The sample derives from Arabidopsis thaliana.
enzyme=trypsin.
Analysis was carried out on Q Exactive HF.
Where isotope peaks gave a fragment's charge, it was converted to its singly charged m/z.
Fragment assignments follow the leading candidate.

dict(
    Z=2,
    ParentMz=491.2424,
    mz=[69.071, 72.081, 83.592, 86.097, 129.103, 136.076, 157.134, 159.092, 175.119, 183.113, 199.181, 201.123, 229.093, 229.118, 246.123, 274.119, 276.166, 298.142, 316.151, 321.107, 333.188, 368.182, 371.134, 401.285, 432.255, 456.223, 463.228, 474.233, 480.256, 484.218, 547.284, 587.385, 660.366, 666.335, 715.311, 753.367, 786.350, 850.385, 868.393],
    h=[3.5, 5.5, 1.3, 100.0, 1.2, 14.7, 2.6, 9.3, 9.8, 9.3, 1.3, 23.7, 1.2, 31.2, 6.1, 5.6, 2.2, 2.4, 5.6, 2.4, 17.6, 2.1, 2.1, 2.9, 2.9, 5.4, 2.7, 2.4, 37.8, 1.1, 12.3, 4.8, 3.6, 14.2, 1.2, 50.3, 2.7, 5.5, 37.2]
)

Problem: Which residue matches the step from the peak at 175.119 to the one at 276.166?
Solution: The step is 101.047; threonine (T) has residue mass 101.048 and matches it.

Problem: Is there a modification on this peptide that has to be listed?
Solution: No, none.

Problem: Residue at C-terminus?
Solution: Arginine [R].

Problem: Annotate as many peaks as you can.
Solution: immonium L/I 86.10, immonium W 159.09, y1+ 175.12, a2+ 201.12, b2+ 229.12, internal SW-CO 246.12, internal SW 274.12, y2+ 276.17, b3-H2O+ 298.14, b3+ 316.15, y3+ 333.19, y6-H2O++ 368.18, y4-NH3+ 463.23, y4+ 480.26, b4-H2O+ 484.22, y5+ 666.34, y6+ 753.37, y7-H2O+ 850.39, y7+ 868.39

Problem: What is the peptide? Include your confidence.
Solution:
- IDSWFGTR - confident

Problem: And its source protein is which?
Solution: Large ribosomal subunit protein uL6z/uL6y (RPL9B, P49209), residues 60 to 67; it is shared, with other genes numbering 4.

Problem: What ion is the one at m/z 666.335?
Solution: The peak at m/z 666.335 belongs to y5+, i.e. the last 5 residues (WFGTR), charge 1+.

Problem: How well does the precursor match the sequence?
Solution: Calculated m/z: 491.2431; error: -1.4 ppm.